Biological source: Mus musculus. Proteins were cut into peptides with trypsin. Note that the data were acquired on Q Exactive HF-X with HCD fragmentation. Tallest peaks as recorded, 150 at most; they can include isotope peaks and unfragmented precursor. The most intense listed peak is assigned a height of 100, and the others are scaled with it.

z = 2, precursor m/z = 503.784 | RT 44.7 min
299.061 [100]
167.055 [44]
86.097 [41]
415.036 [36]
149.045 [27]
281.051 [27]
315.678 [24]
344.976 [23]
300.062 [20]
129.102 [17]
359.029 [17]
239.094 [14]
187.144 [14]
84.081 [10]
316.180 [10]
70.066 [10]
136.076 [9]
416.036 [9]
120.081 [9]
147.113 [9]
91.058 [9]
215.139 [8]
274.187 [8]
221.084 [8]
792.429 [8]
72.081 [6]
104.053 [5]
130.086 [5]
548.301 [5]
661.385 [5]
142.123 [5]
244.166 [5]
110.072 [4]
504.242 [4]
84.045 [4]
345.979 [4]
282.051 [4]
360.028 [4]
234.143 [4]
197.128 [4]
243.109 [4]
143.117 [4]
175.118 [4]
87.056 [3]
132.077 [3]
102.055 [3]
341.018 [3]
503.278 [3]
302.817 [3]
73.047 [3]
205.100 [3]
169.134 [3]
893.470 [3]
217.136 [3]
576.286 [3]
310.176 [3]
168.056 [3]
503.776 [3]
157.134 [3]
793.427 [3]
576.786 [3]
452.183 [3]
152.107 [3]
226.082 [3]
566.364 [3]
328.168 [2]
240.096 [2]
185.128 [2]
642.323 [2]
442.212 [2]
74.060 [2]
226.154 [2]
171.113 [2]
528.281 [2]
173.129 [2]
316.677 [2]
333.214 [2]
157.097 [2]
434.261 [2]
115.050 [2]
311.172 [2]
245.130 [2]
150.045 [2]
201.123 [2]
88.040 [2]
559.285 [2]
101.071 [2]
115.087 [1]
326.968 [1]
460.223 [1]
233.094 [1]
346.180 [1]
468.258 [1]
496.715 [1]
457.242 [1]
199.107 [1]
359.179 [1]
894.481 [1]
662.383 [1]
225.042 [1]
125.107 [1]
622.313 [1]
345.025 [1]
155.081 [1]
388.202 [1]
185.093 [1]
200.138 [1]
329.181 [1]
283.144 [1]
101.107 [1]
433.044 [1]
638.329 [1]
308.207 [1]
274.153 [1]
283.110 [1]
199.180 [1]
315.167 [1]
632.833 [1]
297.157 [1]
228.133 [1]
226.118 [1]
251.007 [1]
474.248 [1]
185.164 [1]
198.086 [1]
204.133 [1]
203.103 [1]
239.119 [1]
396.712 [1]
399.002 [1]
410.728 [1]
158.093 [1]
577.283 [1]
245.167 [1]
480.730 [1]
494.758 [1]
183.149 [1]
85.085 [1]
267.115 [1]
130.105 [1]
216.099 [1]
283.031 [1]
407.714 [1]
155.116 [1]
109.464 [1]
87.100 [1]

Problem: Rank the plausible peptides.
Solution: LTMLNTVSK
Probability: 99%
Runners-up: none

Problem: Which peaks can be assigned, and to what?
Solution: 147.11 y1 +K; 234.14 y2 +S; 333.21 y3 +V; 434.26 y4 +T; 548.30 y5 +N; 661.39 y6 +L; 792.43 y7 +M; 893.47 y8 +T; 215.14 b2 +LT; 346.18 b3 +M; 129.10 y1-18; 130.09 y1-17; 388.20 y7-17(2+); 197.13 b2-18; 328.17 b3-18; 187.14 a2; 72.08 imm. V; 74.06 imm. T; 84.08 imm. K-17; 86.10 imm. L/I; 87.06 imm. N; 101.11 imm. K; 104.05 imm. M; 85.09 imm. K-17 isotope; 87.10 imm. L/I isotope; 130.11 y1-18 isotope; 662.38 y6 isotope; 793.43 y7 isotope; 894.48 y8 isotope

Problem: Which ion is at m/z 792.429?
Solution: m/z 792.429 = y7; the last 7 residues (MLNTVSK), charge 1+.

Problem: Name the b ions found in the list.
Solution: b2 and b3.

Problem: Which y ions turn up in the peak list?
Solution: y1, y2, y3, y4, y5, y6, y7 and y8.